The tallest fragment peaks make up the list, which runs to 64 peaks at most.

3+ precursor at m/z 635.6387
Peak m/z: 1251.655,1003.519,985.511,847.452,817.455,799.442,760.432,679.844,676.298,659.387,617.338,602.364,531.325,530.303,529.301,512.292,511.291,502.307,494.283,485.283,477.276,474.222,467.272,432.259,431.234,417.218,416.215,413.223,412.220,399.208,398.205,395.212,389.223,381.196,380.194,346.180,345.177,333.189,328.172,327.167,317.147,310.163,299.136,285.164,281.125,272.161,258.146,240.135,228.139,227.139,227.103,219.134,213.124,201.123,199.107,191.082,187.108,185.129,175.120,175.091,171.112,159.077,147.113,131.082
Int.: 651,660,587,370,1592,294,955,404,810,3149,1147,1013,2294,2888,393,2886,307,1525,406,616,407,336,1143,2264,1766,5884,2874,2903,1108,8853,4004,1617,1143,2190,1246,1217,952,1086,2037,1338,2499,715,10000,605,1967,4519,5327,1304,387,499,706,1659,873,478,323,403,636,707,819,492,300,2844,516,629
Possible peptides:
1. AMKDETPEGEGTGAVVTGR	confident
Modifications: none
Formula: C77H129N23O31S
Theoretical neutral mass: 1903.8946 Da
Explained intensity: 15%
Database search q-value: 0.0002
Protein: Sec-independent protein translocase protein TatA (tatA, A0ABY3Z2S7)
Residues: 47-65
Taxon: Streptomyces rimosus
Measured neutral mass: 1903.894 Da
Order not fixed by the main ion series: A1-T6, P7-E8, G9-E10, T17-G18
Peak labels: 175.091 is a2, 175.120 is y1, 333.189 is y3, 432.259 is y4, 531.325 is y5, 602.364 is y6, 659.387 is y7, 676.298 is b6, 760.432 is y8, 799.442 is y9-H2O, 817.455 is y9, 985.511 is y11-H2O, 1003.519 is y11

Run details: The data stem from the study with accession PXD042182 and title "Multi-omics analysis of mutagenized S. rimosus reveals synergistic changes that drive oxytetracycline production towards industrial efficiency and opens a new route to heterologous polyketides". The sample under study is from Streptomyces rimosus subsp. rimosus. Conditions of this sample: material: cells. Proteins were cut into peptides with trypsin. The peptides were measured on Q Exactive HF. Fragment m/z values are singly charged equivalents where a charge could be assigned, and as recorded otherwise.